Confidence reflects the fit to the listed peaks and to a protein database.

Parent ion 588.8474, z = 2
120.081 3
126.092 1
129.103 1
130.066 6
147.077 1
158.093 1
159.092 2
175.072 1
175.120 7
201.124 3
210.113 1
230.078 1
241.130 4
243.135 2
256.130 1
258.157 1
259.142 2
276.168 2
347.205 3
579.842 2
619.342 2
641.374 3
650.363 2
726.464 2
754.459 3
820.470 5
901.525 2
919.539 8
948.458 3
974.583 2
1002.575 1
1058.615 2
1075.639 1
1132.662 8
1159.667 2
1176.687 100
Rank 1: TRVGINIFTR (confidence 99%)
Calculated mass: 1175.6775 Da
Share of listed intensity explained: 80%
Bond coverage: 8 of 9
Organism: Gallus gallus
Observed mass: 1175.680 Da
Cleavage: one end was not made by the enzyme
Residues whose order the peaks leave open: G4-I5
Ion assignments: imm(F) (120.081), y1-NH3 (158.093), y1 (175.120), b2-NH3 (241.130), b2 (258.157), y2-NH3 (259.142), y2 (276.168), parent-H2O²⁺ (579.842), b6 (641.374), y5 (650.363), a7 (726.464), b7 (754.459), y7 (820.470), b8 (901.525), y8 (919.539), a9 (974.583), b9 (1002.575), y9-NH3 (1058.615), y9 (1075.639), parent (1176.687)

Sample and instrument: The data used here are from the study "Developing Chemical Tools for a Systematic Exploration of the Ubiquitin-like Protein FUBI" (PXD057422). The sample derives from Homo sapiens. Proteins were digested with trypsin. Data acquired on Orbitrap Exploris 480. Processing: isotope clusters collapsed and converted to charge 1; other peaks left as measured.